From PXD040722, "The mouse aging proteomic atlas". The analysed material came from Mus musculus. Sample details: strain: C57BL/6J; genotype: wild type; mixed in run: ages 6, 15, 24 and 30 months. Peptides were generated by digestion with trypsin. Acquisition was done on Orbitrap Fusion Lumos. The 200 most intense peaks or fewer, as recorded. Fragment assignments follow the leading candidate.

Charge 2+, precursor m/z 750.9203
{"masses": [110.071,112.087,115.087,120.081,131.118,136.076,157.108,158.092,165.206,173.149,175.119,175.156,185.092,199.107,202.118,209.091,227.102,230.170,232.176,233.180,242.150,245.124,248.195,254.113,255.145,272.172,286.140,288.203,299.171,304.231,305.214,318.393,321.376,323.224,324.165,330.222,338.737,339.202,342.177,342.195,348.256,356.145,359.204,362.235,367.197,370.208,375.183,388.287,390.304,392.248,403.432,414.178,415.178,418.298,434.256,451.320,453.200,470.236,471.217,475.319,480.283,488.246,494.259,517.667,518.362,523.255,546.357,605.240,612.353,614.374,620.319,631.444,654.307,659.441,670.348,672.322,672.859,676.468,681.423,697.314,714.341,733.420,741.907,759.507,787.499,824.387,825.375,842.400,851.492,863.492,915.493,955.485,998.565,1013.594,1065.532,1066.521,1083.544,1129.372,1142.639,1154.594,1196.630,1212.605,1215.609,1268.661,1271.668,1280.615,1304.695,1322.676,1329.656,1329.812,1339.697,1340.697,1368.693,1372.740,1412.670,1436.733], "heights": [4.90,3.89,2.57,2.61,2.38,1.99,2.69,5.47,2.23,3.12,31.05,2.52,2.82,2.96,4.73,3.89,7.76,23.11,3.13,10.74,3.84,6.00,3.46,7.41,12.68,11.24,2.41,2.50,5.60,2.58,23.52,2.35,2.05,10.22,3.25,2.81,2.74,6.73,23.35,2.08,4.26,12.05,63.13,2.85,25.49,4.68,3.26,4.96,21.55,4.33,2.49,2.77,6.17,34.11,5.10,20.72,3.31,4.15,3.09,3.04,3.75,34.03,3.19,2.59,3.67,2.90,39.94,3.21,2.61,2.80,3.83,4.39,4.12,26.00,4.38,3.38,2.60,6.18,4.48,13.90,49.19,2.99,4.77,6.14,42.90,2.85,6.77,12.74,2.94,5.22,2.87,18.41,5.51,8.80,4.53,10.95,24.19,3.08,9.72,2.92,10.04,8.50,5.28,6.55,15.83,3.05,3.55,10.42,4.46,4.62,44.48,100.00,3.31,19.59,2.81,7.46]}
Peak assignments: 112.09: immonium R-NH3, 157.11: y1-H2O+, 158.09: y1-NH3+, 175.12: y1+, 185.09: internal-PS, 199.11: internal-PE-CO, 209.09: internal-PE-H2O, 227.10: internal-PE, 242.15: internal-QL, 245.12: y2-NH3+, 305.21: intact tag, 339.20: internal-LQP, 342.18: y3-NH3+, 356.15: internal-PEE, 359.20: y3+, 370.21: internal-QLQ, 390.30: a1+, 418.30: b1+, 453.20: internal-PEEP, 470.24: y4-H2O+, 471.22: y4-NH3+, 488.25: y4+, 518.36: a2+, 546.36: b2+, 631.44: a3+, 659.44: b3+, 697.31: y6-NH3+, 714.34: y6+, 759.51: a4+, 787.50: b4+, 824.39: y7-H2O+, 825.38: y7-NH3+, 842.40: y7+, 955.49: y8+, 1013.59: b6+, 1065.53: y9-H2O+, 1066.52: y9-NH3+, 1083.54: y9+, 1142.64: b7+
Best hit: (tmtpro)-LQLQPEEPSR
How sure: confident
Formula: C59[13C]7H110N16[15N]2O21; Calculated monoisotopic mass: 1499.8268 Da; Mass error: -0.5 ppm; Share of listed intensity explained: 52%; Bonds covered: 7 of 9; Peptide ends: one end was not made by the enzyme; Residues whose order the peaks leave open: P5-E6, P8-S9